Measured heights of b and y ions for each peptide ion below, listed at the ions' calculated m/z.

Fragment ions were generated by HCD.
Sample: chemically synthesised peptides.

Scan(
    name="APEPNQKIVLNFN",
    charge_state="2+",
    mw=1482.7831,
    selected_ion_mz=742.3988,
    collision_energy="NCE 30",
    peak_mz=np.array([133.061, 169.097, 280.129, 298.140, 394.172, 395.193, 439.740, 489.274, 507.256, 509.235, 545.306, 545.816, 593.833, 602.838, 606.325, 637.294, 676.372, 706.880, 765.389, 847.504, 878.473, 977.541, 1090.625, 1186.658, 1204.668, 1315.700]),
    ab=np.array([350, 519, 999, 689, 210, 30, 60, 80, 130, 70, 40, 100, 210, 80, 90, 200, 90, 60, 120, 70, 190, 340, 310, 290, 220, 40]),
    label=["y1", "b2", "y2", "b3", "y3", "b4", "b8++", "b9++", "y4", "b5", "y9++", "b10++", "y10++", "b11++", "y5", "b6", "b12++", "y12++", "b7", "y7", "b8", "b9", "b10", "y10", "b11", "y11"]
)

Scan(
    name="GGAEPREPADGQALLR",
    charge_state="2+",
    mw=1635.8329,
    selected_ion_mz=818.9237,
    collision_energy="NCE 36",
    peak_mz=np.array([175.119, 186.087, 288.203, 315.130, 401.287, 472.324, 490.725, 568.284, 583.265, 618.784, 657.404, 661.862, 697.326, 772.431, 843.468, 865.416, 940.521, 980.443, 1037.465, 1069.564, 1165.523, 1236.560, 1349.644, 1462.729]),
    ab=np.array([310, 110, 40, 50, 30, 40, 20, 70, 80, 80, 879, 999, 110, 40, 30, 30, 490, 549, 40, 120, 50, 100, 50, 30]),
    label=["y1", "b3", "y2", "b4", "y3", "y4", "b10++", "b6", "b12++", "b13++", "y6", "y12++", "b7", "y7", "y8", "b9", "y9", "b10", "b11", "y10", "b12", "b13", "b14", "b15"]
)

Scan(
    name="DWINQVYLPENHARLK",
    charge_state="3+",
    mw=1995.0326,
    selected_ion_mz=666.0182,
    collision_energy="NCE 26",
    peak_mz=np.array([302.114, 415.198, 482.770, 487.335, 529.241, 539.312, 620.844, 624.394, 657.299, 670.378, 734.407, 738.437, 756.367, 791.428, 847.970, 964.532, 1077.616, 1240.680, 1339.748]),
    ab=np.array([719, 100, 220, 20, 30, 100, 390, 10, 40, 320, 210, 20, 30, 999, 729, 270, 60, 70, 10]),
    label=["b2", "b3", "y8++", "y4", "b4", "y9++", "y10++", "y5", "b5", "y11++", "y12++", "y6", "b6", "y13++", "y14++", "y8", "y9", "y10", "y11"]
)

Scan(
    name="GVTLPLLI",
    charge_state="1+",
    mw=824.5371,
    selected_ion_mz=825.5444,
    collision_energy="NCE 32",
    peak_mz=np.array([157.097, 245.186, 258.145, 371.229, 455.323, 568.407, 581.366, 694.450]),
    ab=np.array([100, 430, 639, 120, 999, 110, 170, 120]),
    label=["b2", "y2", "b3", "b4", "y4", "y5", "b6", "b7"]
)

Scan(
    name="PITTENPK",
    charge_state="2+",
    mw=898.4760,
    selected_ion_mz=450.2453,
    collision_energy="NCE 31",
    peak_mz=np.array([147.113, 211.144, 244.166, 312.192, 358.208, 487.251, 542.282, 588.299, 656.325, 689.346, 802.430]),
    ab=np.array([70, 190, 270, 40, 100, 60, 10, 130, 20, 999, 280]),
    label=["y1", "b2", "y2", "b3", "y3", "y4", "b5", "y5", "b6", "y6", "y7"]
)

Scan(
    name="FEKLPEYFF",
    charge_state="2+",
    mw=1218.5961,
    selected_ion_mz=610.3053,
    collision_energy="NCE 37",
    peak_mz=np.array([166.086, 277.118, 313.155, 372.700, 405.213, 518.297, 615.350, 702.313, 744.393, 907.456, 943.492, 1054.524]),
    ab=np.array([999, 170, 539, 50, 130, 559, 40, 130, 250, 260, 50, 40]),
    label=["y1", "b2", "y2", "b6++", "b3", "b4", "b5", "y5", "b6", "b7", "y7", "b8"]
)

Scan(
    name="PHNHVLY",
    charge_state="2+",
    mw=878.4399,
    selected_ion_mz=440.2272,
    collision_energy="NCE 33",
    peak_mz=np.array([182.081, 235.119, 243.614, 293.148, 295.165, 349.162, 349.690, 391.701, 486.221, 531.293, 585.289, 645.336, 698.373, 782.394]),
    ab=np.array([470, 230, 270, 370, 200, 140, 70, 30, 999, 20, 270, 10, 30, 40]),
    label=["y1", "b2", "b4++", "b5++", "y2", "b3", "b6++", "y6++", "b4", "y4", "b5", "y5", "b6", "y6"]
)

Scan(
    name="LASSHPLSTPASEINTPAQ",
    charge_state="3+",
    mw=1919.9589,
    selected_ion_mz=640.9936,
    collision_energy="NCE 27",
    peak_mz=np.array([147.076, 185.128, 218.114, 297.156, 315.166, 416.214, 447.738, 496.251, 530.257, 531.783, 575.299, 593.304, 639.820, 643.341, 696.362, 706.388, 753.383, 772.384, 781.894, 793.420, 803.907, 887.952, 894.468, 1027.505, 1062.558, 1149.590, 1278.632, 1391.717, 1505.759]),
    ab=np.array([959, 80, 200, 50, 999, 120, 20, 140, 60, 60, 40, 20, 120, 60, 60, 60, 50, 30, 20, 80, 170, 40, 240, 30, 80, 30, 130, 60, 20]),
    label=["y1", "b2", "y2", "b6++", "y3", "y4", "b9++", "b5", "y5", "b11++", "b12++", "b6", "b13++", "y6", "b14++", "b7", "b15++", "y7", "y15++", "b8", "b16++", "b18++", "b9", "y10", "b11", "b12", "b13", "b14", "b15"]
)

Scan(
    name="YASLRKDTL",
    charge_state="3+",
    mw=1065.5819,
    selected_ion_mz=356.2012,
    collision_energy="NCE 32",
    peak_mz=np.array([132.102, 233.150, 235.108, 316.690, 373.232, 416.748, 452.267, 476.271, 632.373, 745.457, 832.489]),
    ab=np.array([549, 400, 110, 70, 310, 739, 999, 120, 370, 410, 430]),
    label=["y1", "y2", "b2", "y5++", "y6++", "y7++", "y8++", "y4", "y5", "y6", "y7"]
)

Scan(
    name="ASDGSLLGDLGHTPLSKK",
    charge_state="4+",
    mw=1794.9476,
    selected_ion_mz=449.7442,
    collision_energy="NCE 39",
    peak_mz=np.array([147.113, 159.076, 159.113, 274.103, 275.208, 331.125, 362.240, 405.745, 418.157, 434.256, 475.324, 490.798, 531.241, 548.311, 572.377, 576.822, 633.364, 673.424, 810.483, 867.505, 1152.637]),
    ab=np.array([749, 230, 60, 50, 350, 90, 390, 150, 150, 180, 80, 270, 120, 150, 999, 400, 110, 470, 120, 260, 60]),
    label=["y1", "b2", "y4+++", "b3", "y2", "b4", "y3", "y7++", "b5", "y8++", "y4", "y9++", "b6", "y10++", "y5", "y11++", "y12++", "y6", "y7", "y8", "y11"]
)

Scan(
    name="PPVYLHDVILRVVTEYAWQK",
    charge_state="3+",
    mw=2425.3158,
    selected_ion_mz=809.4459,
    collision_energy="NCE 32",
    peak_mz=np.array([147.113, 195.113, 275.171, 294.181, 457.245, 461.251, 532.288, 570.329, 652.380, 695.351, 707.388, 751.448, 753.427, 801.972, 802.962, 822.414, 824.394, 860.475, 866.493, 921.483, 925.441, 929.005, 948.025, 983.543, 985.547, 1067.078, 1076.583, 1116.612, 1140.612, 1165.139]),
    ab=np.array([280, 80, 320, 200, 160, 280, 80, 120, 80, 80, 80, 40, 80, 80, 320, 280, 120, 80, 320, 80, 80, 320, 360, 999, 160, 240, 280, 160, 120, 240]),
    label=["y1", "b2", "y2", "b3", "b4", "y3", "y4", "b5", "b11++", "y5", "b6", "b13++", "y12++", "b14++", "y13++", "b7", "y6", "y14++", "b15++", "b8", "y7", "y15++", "b16++", "b17++", "y16++", "y17++", "b18++", "y18++", "b19++", "y19++"]
)

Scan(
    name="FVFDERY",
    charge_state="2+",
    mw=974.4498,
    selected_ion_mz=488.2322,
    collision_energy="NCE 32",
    peak_mz=np.array([182.081, 247.144, 338.182, 365.164, 467.225, 582.252, 729.320, 828.389]),
    ab=np.array([110, 130, 70, 10, 649, 180, 999, 140]),
    label=["y1", "b2", "y2", "y5++", "y3", "y4", "y5", "y6"]
)

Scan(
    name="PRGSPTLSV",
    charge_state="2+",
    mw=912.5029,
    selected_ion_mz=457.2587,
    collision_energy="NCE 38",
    peak_mz=np.array([118.086, 199.611, 205.118, 248.137, 254.161, 298.661, 311.183, 318.202, 355.203, 398.215, 398.719, 495.267, 596.315, 709.399, 796.431]),
    ab=np.array([521, 22, 977, 65, 152, 54, 22, 22, 22, 304, 22, 22, 999, 369, 98]),
    label=["y1", "b4++", "y2", "b5++", "b2", "b6++", "b3", "y3", "b7++", "b4", "b8++", "b5", "b6", "b7", "b8"]
)